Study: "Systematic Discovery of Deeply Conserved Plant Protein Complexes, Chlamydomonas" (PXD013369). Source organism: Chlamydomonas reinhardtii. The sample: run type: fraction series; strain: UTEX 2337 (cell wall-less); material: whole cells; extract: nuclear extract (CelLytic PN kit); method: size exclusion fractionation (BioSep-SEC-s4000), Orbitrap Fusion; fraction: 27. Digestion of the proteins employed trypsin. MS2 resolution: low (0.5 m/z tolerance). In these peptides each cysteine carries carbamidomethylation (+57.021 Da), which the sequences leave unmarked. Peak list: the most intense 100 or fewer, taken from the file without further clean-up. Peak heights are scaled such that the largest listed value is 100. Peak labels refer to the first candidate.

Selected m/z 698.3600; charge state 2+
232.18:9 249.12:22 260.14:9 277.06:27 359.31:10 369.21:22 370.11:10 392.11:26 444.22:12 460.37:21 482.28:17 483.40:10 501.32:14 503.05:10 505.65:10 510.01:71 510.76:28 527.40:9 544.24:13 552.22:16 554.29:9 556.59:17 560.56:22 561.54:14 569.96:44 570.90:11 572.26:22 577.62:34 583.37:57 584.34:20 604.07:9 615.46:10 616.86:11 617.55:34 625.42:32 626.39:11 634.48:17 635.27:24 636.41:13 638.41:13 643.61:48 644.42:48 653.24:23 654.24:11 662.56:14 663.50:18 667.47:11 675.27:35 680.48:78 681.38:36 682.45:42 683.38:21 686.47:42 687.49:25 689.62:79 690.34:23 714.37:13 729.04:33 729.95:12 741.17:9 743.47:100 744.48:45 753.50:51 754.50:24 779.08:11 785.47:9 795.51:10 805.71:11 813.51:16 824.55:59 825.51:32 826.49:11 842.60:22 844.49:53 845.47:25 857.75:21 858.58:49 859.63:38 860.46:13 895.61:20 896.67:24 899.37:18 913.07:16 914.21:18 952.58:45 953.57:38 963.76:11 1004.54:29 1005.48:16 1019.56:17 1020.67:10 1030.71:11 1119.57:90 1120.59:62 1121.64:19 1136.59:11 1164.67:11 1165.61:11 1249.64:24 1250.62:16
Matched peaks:
| m/z | ion |
|---|---|
| 232.18 | y2 +GR |
| 369.21 | y3 +H |
| 482.28 | y4 +L |
| 583.37 | y5 +T |
| 682.45 | y6 +V |
| 753.50 | y7 +A |
| 824.55 | y8 +A |
| 895.61 | y9 +A |
| 952.58 | y10 +G |
| 569.96 | y11++ +W |
| 634.48 | y12++ +E |
| 444.22 | b4 |
| 501.32 | b5 +G |
| 572.26 | b6 +A |
| 714.37 | b8 +AA |
| 813.51 | b9 +V |
| 1164.67 | b12 +TLH |
| 554.29 | b6-H2O |
| 795.51 | b9-H2O |
| 544.24 | a6 |
| 689.62 | p-H2O++ |
| 584.34 | y5 13C |
| 683.38 | y6 13C |
| 754.50 | y7 13C |
| 825.51 | y8 13C |
Shortlist:
1. AGEWGAAAVTLHGR (99%)
Precursor mass error: -0.0 ppm; Matched intensity: 27%; Bonds covered: 11 of 13; Protein's organism: Chlamydomonas reinhardtii; Order not shown by the fragments: A1-G2, G13-R14